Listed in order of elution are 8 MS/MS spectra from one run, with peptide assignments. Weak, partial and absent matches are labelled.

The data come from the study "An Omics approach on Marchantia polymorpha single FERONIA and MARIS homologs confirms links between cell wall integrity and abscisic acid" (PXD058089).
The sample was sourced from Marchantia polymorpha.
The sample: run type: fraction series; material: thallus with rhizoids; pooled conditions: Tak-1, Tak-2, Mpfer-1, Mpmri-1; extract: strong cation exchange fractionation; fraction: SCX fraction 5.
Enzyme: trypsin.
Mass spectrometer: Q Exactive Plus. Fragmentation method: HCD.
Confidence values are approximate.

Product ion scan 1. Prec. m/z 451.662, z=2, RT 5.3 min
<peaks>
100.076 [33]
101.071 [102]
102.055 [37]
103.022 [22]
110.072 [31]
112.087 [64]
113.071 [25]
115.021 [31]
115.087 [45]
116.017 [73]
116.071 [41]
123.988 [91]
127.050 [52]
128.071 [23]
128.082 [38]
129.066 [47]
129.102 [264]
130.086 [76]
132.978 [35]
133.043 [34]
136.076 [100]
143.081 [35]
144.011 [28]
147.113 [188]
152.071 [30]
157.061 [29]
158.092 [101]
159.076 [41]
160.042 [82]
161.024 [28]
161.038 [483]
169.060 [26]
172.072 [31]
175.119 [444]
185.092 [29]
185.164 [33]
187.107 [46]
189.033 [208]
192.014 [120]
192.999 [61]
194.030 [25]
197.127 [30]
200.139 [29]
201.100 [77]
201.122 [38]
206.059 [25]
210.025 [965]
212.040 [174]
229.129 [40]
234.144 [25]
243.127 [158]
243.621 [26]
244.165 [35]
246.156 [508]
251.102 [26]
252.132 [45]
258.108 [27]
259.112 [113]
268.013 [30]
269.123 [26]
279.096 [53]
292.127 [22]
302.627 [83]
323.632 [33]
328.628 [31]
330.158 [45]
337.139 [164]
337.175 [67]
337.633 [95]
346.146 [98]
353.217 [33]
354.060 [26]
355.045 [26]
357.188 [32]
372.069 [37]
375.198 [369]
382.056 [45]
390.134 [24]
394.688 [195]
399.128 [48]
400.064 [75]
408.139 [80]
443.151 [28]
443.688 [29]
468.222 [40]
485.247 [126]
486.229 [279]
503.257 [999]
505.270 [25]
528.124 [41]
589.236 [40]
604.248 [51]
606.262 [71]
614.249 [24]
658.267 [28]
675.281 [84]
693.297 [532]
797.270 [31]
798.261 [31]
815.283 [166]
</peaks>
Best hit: not identified
Neutral mass: 901.309 Da

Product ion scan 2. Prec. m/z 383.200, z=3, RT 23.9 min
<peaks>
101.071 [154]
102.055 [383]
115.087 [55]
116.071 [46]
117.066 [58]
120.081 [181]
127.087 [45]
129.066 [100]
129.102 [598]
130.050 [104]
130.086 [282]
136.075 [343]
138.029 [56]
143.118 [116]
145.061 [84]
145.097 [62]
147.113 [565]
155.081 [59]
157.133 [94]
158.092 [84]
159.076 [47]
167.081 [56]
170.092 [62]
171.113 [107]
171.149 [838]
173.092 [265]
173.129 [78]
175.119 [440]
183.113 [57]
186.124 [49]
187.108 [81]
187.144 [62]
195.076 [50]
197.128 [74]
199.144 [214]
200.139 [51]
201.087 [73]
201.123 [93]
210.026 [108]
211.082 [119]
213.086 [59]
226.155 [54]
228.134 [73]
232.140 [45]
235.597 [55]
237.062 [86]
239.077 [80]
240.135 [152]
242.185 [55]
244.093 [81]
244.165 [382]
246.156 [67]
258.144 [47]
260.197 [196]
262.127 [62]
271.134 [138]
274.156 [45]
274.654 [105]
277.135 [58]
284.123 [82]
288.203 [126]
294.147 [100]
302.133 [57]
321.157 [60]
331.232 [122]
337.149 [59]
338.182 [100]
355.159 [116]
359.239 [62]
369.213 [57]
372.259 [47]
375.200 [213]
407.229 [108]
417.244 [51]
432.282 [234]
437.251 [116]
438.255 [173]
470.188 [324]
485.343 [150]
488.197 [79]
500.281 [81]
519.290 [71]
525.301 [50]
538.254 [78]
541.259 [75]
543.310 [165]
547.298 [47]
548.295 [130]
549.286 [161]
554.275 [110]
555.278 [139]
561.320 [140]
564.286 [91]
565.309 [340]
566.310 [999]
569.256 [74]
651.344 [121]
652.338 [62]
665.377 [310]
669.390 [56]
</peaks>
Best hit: EKDDVETAIK [near certain]
PTMs: none
Bonds covered: 7 of 9
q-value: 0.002
From protein: Translation initiation factor IF-2, chloroplastic (AXG93_1881s1120, A0A176W5D8)
Protein's organism: Marchantia polymorpha
Neutral mass: 1146.578 Da
Fragment ions: 102.055 (a1+); 129.102 (y1-H2O+); 130.086 (y1-NH3+); 147.113 (y1+); 235.597 (b4-H2O++); 240.135 (b2-H2O+); 242.185 (y2-H2O+); 258.144 (b2+); 260.197 (y2+); 284.123 (ETA-H2O internal); 302.133 (ETA internal); 331.232 (y3+); 355.159 (b3-H2O+); 432.282 (y4+); 470.188 (b4-H2O+); 488.197 (b4+); 543.310 (y5-H2O+); 561.320 (y5+); 569.256 (b5-H2O+)

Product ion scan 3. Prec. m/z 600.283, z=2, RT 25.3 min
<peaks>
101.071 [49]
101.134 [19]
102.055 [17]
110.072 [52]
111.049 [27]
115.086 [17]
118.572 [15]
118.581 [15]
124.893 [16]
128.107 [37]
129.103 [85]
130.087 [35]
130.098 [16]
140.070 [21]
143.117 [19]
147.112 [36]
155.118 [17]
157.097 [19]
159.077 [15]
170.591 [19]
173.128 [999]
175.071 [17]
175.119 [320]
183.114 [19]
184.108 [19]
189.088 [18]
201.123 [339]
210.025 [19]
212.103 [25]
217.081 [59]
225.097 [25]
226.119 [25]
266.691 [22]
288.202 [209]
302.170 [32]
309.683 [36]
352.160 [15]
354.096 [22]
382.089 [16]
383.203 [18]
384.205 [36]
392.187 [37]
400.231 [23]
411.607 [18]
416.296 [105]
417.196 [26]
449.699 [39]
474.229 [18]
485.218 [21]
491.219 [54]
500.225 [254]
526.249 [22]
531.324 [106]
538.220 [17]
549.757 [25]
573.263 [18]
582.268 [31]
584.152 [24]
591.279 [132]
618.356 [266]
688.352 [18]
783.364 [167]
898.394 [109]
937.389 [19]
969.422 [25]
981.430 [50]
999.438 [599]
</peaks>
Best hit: unidentified
Neutral mass: 1198.551 Da

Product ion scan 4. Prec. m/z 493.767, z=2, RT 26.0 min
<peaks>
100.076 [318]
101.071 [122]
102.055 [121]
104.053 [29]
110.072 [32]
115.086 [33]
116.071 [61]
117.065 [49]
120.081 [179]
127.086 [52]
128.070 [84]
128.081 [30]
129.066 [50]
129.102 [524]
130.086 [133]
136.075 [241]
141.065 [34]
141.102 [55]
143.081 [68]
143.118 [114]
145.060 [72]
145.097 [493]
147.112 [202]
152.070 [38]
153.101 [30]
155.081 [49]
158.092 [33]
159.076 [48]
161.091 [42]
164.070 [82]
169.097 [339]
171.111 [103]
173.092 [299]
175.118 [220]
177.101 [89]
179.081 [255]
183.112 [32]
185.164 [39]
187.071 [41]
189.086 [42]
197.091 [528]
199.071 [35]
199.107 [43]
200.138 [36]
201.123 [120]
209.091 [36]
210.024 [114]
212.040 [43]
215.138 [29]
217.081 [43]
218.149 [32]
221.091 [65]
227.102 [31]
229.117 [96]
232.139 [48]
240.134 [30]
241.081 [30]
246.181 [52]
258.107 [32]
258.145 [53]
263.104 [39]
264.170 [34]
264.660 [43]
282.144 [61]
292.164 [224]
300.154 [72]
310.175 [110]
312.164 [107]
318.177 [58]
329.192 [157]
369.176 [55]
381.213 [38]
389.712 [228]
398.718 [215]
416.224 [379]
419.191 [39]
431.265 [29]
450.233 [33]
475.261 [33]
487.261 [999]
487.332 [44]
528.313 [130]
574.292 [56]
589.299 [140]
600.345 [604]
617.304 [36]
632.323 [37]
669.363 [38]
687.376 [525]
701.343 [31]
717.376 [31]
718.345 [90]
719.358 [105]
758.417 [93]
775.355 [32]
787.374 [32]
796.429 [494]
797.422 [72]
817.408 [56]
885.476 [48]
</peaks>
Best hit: VEALSSPQR [likely]
Neutral mass: 985.519 Da
Fragment ions: 101.071 (Q immonium); 102.055 (E immonium); 158.092 (y1-NH3+); 175.118 (y1+); 201.123 (a2+); 229.117 (b2+); 282.144 (b3-H2O+); 300.154 (b3+); 487.261 (y4+); 574.292 (y5+); 669.363 (y6-H2O+); 687.376 (y6+); 758.417 (y7+)

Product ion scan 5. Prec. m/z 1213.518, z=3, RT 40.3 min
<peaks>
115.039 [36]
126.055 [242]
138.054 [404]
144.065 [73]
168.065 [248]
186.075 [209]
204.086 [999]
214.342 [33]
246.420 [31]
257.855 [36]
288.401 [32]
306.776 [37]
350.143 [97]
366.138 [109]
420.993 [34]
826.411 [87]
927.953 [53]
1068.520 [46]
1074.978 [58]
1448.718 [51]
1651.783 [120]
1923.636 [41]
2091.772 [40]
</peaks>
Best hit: no peptide assigned
Neutral mass: 3637.532 Da

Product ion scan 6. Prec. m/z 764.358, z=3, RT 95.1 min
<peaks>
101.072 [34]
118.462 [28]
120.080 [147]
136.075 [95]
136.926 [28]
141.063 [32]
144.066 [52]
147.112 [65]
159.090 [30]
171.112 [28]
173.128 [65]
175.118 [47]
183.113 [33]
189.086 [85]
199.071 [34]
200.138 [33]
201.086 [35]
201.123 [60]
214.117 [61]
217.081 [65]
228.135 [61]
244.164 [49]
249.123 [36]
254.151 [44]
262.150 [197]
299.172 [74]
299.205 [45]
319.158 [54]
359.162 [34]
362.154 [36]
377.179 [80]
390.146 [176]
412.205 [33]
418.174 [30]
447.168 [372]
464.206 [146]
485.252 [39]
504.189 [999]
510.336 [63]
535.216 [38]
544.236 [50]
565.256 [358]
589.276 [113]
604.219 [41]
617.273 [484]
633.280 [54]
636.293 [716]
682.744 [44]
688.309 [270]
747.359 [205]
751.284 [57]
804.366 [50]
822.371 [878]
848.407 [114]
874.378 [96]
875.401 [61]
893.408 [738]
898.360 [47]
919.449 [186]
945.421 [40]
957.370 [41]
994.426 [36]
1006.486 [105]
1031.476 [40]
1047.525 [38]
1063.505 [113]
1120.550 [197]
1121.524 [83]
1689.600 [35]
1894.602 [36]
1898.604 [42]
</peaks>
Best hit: no reliable match
Neutral mass: 2290.052 Da

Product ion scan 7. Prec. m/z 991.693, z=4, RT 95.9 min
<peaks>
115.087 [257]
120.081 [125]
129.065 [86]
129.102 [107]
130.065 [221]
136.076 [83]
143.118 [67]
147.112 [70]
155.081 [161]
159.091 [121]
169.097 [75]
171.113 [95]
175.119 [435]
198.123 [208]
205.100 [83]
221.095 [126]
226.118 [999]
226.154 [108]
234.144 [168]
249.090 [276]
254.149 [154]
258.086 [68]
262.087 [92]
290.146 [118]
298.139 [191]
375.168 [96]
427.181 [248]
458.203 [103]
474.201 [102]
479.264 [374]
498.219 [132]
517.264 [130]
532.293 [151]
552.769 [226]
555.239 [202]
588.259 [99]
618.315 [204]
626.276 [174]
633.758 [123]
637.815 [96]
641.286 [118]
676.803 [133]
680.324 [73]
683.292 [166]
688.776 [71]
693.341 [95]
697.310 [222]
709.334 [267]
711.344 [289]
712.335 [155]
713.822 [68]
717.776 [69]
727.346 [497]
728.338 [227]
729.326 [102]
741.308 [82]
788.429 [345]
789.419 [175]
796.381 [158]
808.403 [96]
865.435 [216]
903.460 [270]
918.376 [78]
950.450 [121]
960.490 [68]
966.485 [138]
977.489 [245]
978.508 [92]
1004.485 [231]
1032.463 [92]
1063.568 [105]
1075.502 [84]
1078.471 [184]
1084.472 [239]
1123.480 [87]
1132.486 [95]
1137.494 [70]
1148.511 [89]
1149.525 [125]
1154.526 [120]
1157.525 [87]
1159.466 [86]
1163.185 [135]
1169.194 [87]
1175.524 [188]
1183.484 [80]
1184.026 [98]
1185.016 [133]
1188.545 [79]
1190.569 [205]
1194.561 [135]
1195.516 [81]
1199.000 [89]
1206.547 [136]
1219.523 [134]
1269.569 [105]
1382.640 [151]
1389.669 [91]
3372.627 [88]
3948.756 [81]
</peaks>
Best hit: no confident match
Neutral mass: 3962.743 Da

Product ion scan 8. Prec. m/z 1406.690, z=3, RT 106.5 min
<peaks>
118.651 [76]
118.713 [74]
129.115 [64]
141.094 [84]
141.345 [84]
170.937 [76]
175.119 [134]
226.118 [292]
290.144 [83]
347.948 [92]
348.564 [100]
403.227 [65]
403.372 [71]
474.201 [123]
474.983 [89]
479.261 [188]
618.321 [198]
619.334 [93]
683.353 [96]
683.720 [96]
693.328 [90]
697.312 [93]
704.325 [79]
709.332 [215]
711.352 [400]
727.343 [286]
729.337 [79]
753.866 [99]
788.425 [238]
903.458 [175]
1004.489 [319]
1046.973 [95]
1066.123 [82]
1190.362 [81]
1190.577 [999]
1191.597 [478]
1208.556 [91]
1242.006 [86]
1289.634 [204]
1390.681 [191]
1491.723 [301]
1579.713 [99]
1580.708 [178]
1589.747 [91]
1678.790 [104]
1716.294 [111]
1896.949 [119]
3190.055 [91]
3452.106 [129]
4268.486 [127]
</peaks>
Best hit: unassigned
Neutral mass: 4217.048 Da